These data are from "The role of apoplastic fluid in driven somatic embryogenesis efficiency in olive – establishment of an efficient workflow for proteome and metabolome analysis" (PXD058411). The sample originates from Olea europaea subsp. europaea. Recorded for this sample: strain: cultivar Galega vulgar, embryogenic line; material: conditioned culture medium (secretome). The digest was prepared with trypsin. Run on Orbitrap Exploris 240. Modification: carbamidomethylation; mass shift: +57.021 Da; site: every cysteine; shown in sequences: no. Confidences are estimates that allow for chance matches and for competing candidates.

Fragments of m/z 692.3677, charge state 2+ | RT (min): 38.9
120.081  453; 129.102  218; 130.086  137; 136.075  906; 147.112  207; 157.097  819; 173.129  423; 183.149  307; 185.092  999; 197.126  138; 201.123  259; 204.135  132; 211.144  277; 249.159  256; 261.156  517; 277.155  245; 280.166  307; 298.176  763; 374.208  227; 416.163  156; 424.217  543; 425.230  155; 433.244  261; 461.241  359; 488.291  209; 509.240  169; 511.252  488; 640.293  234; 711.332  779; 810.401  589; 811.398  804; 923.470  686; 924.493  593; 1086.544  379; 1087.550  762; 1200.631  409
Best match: SPLYLVAESYGGK
Reliability: fairly confident, 90%
Alternative assignments: none
Mods: none
Elemental formula: C64H98N14O20
Precursor mass error: +9.1 ppm
Intensity explained: 70%
Cleavages seen: 11 of 12
Protein's organism: Olea europaea
Measured neutral mass: 1382.721 Da
Annotated peaks: y1-H2O = 129.10, y1-NH3 = 130.09, Y immonium = 136.08, y1 = 147.11, a2 = 157.10, internal PL-CO = 183.15, b2 = 185.09, y2 = 204.14, internal PL = 211.14, internal LY-CO = 249.16, y3 = 261.16, internal LY = 277.16, b3-H2O = 280.17, b3 = 298.18, internal PLY = 374.21, y4 = 424.22, a4 = 433.24, b4 = 461.24, y5 = 511.25, y6 = 640.29, y7 = 711.33, y8 = 810.40, y9 = 923.47, y10 = 1086.54